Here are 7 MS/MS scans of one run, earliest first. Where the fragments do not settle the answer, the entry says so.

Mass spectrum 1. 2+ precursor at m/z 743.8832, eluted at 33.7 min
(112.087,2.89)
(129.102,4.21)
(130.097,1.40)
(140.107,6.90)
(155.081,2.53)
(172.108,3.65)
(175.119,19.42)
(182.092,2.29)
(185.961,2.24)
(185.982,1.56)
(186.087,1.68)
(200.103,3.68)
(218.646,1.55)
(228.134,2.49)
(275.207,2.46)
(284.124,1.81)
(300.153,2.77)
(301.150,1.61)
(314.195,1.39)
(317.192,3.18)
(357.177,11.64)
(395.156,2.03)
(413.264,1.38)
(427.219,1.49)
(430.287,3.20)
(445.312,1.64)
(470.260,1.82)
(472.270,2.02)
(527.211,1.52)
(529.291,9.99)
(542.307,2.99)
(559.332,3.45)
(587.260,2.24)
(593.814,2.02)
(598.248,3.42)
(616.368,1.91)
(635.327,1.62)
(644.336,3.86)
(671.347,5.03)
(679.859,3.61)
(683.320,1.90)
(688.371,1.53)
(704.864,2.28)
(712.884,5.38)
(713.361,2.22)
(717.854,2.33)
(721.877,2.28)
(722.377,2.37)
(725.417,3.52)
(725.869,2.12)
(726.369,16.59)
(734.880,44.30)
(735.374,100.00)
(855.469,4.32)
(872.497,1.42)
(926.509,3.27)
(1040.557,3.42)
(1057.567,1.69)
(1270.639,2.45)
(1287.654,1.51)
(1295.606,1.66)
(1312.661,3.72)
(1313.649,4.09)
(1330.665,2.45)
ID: QATENAK[Propionyl]EEVRR (confidence 90%)
Labelled peaks: {"175.119": "y1", "430.287": "y3", "559.332": "y4", "688.371": "y5", "872.497": "y6", "472.270": "y7²⁺", "1057.567": "y8", "529.291": "y8²⁺", "593.814": "y9²⁺", "1287.654": "y10", "644.336": "y10²⁺", "679.859": "y11²⁺", "200.103": "b2", "301.150": "b3", "1312.661": "b11", "314.195": "y2-NH3", "413.264": "y3-NH3", "542.307": "y4-NH3", "671.347": "y5-NH3", "855.469": "y6-NH3", "926.509": "y7-NH3", "1040.557": "y8-NH3", "1270.639": "y10-NH3", "635.327": "y10-H2O²⁺", "182.092": "b2-H2O", "284.124": "b3-NH3", "527.211": "b5-NH3", "598.248": "b6-NH3", "172.108": "a2", "734.880": "precursor-H2O²⁺", "735.374": "precursor-NH3²⁺", "186.087": "int(NA)", "112.087": "immonium R-NH3"}

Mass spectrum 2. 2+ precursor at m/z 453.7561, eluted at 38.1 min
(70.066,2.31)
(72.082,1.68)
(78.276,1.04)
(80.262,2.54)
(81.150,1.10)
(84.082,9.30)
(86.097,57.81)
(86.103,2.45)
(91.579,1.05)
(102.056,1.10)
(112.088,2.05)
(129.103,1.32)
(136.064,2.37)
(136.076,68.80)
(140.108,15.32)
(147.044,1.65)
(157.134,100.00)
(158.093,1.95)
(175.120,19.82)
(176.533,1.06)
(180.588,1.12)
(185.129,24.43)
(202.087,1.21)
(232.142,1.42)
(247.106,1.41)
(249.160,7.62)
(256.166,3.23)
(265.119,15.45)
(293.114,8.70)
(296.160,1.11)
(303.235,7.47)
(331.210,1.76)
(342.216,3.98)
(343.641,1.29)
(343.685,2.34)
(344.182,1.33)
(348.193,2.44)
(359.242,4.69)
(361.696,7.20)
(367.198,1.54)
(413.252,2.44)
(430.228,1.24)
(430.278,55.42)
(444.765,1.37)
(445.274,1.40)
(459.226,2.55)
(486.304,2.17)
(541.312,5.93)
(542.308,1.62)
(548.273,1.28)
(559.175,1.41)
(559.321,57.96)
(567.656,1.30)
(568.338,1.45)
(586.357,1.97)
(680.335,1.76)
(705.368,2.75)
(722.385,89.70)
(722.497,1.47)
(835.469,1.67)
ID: ALYEAK[Propionyl]R (confidence 90%)
Labelled peaks: {"175.120": "y1", "359.242": "y2", "430.278": "y3", "559.321": "y4", "722.385": "y5", "361.696": "y5²⁺", "835.469": "y6", "185.129": "b2", "348.193": "b3", "548.273": "b5", "158.093": "y1-NH3", "342.216": "y2-NH3", "413.252": "y3-NH3", "541.312": "y4-H2O", "459.226": "b4-H2O", "157.134": "a2", "256.166": "int(AK[Propionyl])", "265.119": "int(YE-CO)", "293.114": "int(YE)", "86.097": "immonium L/I", "102.056": "immonium E", "112.088": "immonium R-NH3", "136.076": "immonium Y"}

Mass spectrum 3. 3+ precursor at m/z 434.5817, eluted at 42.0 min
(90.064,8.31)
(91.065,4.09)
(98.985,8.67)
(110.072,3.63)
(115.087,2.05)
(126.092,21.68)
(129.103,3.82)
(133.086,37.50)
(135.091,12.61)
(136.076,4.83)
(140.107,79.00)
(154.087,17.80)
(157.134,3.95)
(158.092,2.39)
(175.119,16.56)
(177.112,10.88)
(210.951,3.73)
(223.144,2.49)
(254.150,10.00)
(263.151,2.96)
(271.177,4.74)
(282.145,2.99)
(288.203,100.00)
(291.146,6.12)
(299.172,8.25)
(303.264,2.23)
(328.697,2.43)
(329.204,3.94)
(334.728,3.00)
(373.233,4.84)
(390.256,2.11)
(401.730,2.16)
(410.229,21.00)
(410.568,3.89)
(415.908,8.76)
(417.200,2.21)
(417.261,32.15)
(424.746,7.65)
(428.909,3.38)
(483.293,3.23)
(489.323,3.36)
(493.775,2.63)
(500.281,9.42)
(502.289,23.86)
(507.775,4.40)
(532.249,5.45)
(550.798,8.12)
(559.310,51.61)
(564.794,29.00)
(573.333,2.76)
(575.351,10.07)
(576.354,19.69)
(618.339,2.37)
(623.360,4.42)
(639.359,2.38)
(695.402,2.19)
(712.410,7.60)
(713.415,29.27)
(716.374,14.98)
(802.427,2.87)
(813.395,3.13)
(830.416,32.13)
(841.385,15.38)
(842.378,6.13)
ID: K[Propionyl]NK[Propionyl]YRPDLR (confidence 85%) / none of these (confidence 15%)
Labelled peaks: {"175.119": "y1", "288.203": "y2", "500.281": "y4", "328.697": "y5²⁺", "410.229": "y6²⁺", "502.289": "y7²⁺", "559.310": "y8²⁺", "299.172": "b2", "483.293": "b3", "401.730": "b5²⁺", "507.775": "b7²⁺", "158.092": "y1-NH3", "639.359": "y5-NH3", "802.427": "y6-NH3", "493.775": "y7-NH3²⁺", "550.798": "y8-NH3²⁺", "282.145": "b2-NH3", "157.134": "a1", "271.177": "a2", "428.909": "precursor-NH3³⁺", "532.249": "int(YRPD)", "618.339": "int(NK[Propionyl]YR)", "136.076": "immonium Y"}

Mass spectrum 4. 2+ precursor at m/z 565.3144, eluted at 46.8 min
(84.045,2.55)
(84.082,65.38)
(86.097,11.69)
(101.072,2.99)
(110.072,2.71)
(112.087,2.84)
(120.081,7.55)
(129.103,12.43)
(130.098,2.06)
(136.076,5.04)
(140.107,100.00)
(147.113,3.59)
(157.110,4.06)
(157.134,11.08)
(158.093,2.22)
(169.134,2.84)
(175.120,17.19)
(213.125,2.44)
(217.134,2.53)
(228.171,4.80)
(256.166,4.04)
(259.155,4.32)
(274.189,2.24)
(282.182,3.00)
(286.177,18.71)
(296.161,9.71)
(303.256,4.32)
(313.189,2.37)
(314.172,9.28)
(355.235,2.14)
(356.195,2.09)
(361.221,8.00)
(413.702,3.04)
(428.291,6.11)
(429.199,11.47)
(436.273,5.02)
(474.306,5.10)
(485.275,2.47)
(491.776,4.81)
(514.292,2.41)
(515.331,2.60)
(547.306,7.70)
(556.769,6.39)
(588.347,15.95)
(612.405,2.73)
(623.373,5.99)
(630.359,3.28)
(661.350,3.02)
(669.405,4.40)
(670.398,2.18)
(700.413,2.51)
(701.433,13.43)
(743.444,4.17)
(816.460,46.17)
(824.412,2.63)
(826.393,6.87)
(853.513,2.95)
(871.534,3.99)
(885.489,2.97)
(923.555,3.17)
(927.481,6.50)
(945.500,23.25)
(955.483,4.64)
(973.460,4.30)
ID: K[Propionyl]EDINLSVR (confidence 85%) / none of these (confidence 15%)
Labelled peaks: {"175.120": "y1", "274.189": "y2", "361.221": "y3", "474.306": "y4", "588.347": "y5", "701.433": "y6", "816.460": "y7", "945.500": "y8", "314.172": "b2", "429.199": "b3", "157.110": "y1-H2O", "158.093": "y1-NH3", "296.161": "b2-H2O", "157.134": "a1", "286.177": "a2", "84.045": "immonium E-H2O", "86.097": "immonium L/I", "112.087": "immonium R-NH3"}

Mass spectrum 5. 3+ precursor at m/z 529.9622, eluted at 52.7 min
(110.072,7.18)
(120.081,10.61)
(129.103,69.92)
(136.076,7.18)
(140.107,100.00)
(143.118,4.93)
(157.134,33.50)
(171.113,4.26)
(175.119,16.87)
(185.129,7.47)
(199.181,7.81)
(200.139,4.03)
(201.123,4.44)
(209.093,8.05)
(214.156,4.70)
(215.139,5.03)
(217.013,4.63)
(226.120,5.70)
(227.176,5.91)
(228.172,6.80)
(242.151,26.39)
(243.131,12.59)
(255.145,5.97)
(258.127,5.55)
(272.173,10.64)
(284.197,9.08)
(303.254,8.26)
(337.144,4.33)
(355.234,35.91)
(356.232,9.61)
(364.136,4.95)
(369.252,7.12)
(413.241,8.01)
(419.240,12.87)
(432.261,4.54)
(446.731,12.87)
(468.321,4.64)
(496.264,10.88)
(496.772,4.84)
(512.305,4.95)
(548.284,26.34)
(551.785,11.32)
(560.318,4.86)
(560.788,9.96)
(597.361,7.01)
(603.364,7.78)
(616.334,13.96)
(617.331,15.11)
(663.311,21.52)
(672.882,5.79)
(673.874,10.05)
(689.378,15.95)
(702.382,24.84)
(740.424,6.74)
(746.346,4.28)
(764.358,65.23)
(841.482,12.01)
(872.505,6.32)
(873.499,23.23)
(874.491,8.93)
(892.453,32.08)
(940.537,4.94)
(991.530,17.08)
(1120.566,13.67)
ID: K[Propionyl]GLIEVKTDEFPR (confidence 75%) / [Propionyl]-KGLIEVKTDEFPR (confidence 15%)
The site of the modification is ambiguous.
Labelled peaks under the best match: {"175.119": "y1", "272.173": "y2", "419.240": "y3", "548.284": "y4", "663.311": "y5", "764.358": "y6", "892.453": "y7", "446.731": "y7²⁺", "991.530": "y8", "496.264": "y8²⁺", "1120.566": "y9", "560.788": "y9²⁺", "617.331": "y10²⁺", "673.874": "y11²⁺", "702.382": "y12²⁺", "242.151": "b2", "355.234": "b3", "468.321": "b4", "597.361": "b5", "255.145": "y2-NH3", "746.346": "y6-H2O", "551.785": "y9-H2O²⁺", "157.134": "a1", "214.156": "a2", "143.118": "int(GL-CO)", "171.113": "int(GL)", "199.181": "int(LI-CO)", "227.176": "int(LI)", "228.172": "int(VK)", "284.197": "int(GLI)", "413.241": "int(GLIE)", "120.081": "immonium F"}

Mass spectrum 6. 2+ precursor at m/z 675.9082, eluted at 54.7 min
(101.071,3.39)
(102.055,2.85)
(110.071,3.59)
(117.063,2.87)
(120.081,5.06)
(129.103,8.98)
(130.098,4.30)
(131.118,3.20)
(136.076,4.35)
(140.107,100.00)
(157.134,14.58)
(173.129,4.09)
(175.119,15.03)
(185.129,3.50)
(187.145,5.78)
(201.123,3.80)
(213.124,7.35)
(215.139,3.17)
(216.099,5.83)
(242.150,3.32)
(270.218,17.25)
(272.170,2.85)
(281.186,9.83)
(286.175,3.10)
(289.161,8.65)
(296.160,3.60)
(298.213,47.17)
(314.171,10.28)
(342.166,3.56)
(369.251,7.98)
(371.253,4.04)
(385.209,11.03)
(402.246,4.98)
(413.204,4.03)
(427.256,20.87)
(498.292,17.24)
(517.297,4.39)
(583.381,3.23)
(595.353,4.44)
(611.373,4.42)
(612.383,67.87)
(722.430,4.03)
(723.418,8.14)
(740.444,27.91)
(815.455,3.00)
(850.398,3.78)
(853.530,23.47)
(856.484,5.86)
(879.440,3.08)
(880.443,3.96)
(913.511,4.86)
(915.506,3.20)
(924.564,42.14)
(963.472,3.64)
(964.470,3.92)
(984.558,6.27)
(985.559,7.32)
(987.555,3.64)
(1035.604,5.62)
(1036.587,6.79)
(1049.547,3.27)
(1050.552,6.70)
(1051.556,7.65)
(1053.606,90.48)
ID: LK[Propionyl]EALQPLINR (confidence 90%)
Labelled peaks: {"175.119": "y1", "289.161": "y2", "402.246": "y3", "612.383": "y5", "740.444": "y6", "853.530": "y7", "924.564": "y8", "1053.606": "y9", "298.213": "b2", "427.256": "b3", "498.292": "b4", "611.373": "b5", "595.353": "y5-NH3", "723.418": "y6-NH3", "1035.604": "y9-H2O", "1036.587": "y9-NH3", "281.186": "b2-NH3", "270.218": "a2", "583.381": "a5", "157.134": "int(AL-CO)", "185.129": "int(AL)", "242.150": "int(LQ)", "286.175": "int(K[Propionyl]E-CO)", "296.160": "int(K[Propionyl]E-H2O)", "314.171": "int(K[Propionyl]E)", "385.209": "int(K[Propionyl]EA)", "101.071": "immonium Q", "102.055": "immonium E"}

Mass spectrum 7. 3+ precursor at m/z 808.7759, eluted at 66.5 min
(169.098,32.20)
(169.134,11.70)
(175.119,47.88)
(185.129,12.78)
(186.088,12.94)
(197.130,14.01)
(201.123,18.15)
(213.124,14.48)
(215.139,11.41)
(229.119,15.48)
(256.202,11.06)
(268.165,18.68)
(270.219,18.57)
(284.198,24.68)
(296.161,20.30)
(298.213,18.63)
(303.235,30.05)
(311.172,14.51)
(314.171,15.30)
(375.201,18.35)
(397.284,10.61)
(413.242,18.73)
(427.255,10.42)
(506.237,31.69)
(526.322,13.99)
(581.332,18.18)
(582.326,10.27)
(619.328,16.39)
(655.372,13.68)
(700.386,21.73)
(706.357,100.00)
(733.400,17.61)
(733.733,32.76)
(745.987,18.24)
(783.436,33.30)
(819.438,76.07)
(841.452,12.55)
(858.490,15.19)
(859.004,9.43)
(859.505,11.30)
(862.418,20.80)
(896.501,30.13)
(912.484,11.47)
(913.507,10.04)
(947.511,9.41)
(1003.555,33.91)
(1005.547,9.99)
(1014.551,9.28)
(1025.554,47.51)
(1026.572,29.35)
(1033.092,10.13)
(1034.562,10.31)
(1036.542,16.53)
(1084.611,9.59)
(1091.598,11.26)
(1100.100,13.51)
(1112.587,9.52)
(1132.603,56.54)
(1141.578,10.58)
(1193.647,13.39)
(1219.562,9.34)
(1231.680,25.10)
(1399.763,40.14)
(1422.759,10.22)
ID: [Propionyl]-KVIEEQLEPAVEK[Propionyl]ISIMAER (confidence 45%) / K[Propionyl]VIEEQLEPAVEK[Propionyl]ISIMAER (confidence 45%)
The site of the modification is ambiguous.
Labelled peaks under the best match: {"175.119": "y1", "375.201": "y3", "506.237": "y4", "619.328": "y5", "706.357": "y6", "819.438": "y7", "1003.555": "y8", "1132.603": "y9", "1231.680": "y10", "1399.763": "y12", "700.386": "y12²⁺", "185.129": "b1", "284.198": "b2", "397.284": "b3", "526.322": "b4", "655.372": "b5", "783.436": "b6", "896.501": "b7", "1025.554": "b8", "1193.647": "b10", "256.202": "a2", "169.098": "int(PA)", "201.123": "int(IS)", "229.119": "int(VE)", "268.165": "int(PAV)", "270.219": "int(K[Propionyl]I-CO)", "296.161": "int(EK[Propionyl]-H2O)", "298.213": "int(K[Propionyl]I)", "314.171": "int(EK[Propionyl])", "413.242": "int(VEK[Propionyl])", "427.255": "int(EK[Propionyl]I)", "581.332": "int(PAVEK[Propionyl])"}

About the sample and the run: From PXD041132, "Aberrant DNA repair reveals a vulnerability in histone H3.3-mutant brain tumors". The sample derives from Homo sapiens. Sample details: strain: U2OS; material: cells (histone gel bands from total extract). The protein sample was treated with trypsin for digestion. The fragmentation method was HCD, and the measurements were made on Q Exactive HF.